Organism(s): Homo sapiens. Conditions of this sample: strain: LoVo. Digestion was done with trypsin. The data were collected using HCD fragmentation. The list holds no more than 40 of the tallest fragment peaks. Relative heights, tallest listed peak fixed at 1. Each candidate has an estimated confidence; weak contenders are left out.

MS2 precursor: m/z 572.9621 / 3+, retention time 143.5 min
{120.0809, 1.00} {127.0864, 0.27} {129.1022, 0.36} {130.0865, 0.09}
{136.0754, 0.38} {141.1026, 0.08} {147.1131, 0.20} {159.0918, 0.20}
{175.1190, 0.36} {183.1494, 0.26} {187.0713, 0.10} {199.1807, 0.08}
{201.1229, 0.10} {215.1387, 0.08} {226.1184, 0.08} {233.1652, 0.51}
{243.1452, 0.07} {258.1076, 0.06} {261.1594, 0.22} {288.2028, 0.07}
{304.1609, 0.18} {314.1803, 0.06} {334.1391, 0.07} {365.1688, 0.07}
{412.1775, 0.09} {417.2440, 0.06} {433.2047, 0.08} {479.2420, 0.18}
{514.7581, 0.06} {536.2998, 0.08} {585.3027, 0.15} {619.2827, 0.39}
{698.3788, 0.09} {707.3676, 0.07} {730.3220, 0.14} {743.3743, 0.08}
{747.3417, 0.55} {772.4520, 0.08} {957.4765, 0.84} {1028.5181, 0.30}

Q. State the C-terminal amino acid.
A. Arginine [R].

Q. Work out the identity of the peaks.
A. 175.1190 y1, 433.2047 y3, 619.2827 y4, 747.3417 y5, 957.4765 y7, 479.2420 y7(2+), 1028.5181 y8, 514.7581 y8(2+), 304.1609 b2, 707.3676 b12(2+), 730.3220 y5-NH3, 365.1688 y5-H2O(2+), 743.3743 b7-NH3, 129.1022 a1, 187.0713 internal DA, 258.1076 internal DAA, 334.1391 internal FDA, 120.0809 Imm-F, 159.0918 Imm-W

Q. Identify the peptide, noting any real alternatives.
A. [Carbamyl]-IFDAAKAPIQWEER
Match confidence: 98%

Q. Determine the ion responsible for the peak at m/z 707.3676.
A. The ion b12(2+) gives the peak at m/z 707.3676; it corresponds to the first 12 residues (IFDAAKAPIQWE), charge 2+.

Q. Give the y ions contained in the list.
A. y1, y3, y4, y5, y7 and y8.

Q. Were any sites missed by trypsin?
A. Count: 1. Location: after K6.

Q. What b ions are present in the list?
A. b2 and b12.